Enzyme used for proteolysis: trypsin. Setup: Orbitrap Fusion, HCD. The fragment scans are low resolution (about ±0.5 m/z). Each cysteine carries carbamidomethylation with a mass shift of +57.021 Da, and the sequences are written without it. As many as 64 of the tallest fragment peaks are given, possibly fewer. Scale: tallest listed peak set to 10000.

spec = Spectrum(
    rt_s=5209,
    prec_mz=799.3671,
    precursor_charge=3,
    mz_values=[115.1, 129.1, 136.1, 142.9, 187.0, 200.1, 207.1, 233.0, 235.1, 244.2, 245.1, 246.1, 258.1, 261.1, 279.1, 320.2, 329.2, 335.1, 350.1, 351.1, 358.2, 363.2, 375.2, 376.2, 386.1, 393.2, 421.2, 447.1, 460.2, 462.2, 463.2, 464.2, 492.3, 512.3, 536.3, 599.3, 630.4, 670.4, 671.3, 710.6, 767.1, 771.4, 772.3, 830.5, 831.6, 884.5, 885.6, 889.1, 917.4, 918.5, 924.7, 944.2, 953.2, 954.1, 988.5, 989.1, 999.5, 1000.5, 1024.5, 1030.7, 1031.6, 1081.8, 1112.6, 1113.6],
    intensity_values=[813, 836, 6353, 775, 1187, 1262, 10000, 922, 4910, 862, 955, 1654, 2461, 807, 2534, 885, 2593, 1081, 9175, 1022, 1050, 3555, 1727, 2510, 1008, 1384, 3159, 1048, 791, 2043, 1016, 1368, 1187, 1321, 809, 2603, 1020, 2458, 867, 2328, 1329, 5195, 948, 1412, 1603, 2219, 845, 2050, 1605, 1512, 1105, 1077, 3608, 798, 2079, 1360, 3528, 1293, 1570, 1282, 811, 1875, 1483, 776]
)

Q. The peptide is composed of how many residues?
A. Peptide length = 22 residues.

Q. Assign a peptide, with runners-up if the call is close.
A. AYDAAGADELCFLDITASHEAR
Estimated probability: 0.99
Next best: none

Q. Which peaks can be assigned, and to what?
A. imm. Y at 136.1 | a2 at 207.1 | b2 at 235.1 | y2 at 246.1 | b3 at 350.1 | b3 isotope at 351.1 | y3-NH3 at 358.2 | y3 at 375.2 | a4 at 393.2 | b4 at 421.2 | a5 at 464.2 | b5 at 492.3 | y4 at 512.3 | y5 at 599.3 | y11++ at 630.4 | y6 at 670.4 | y6 isotope at 671.3 | y12++ at 710.6 | y13++ at 767.1 | y7 at 771.4 | y7 isotope at 772.3 | y14++ at 831.6 | y8 at 884.5 | y8 isotope at 885.6 | y15++ at 889.1 | y16++ at 924.7 | y17++ at 953.2 | y18++ at 988.5 | y9 at 999.5 | y9 isotope at 1000.5 | y19++ at 1024.5 | y20++ at 1081.8 | y10 at 1112.6 | y10 isotope at 1113.6

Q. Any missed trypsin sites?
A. Missed sites: 0.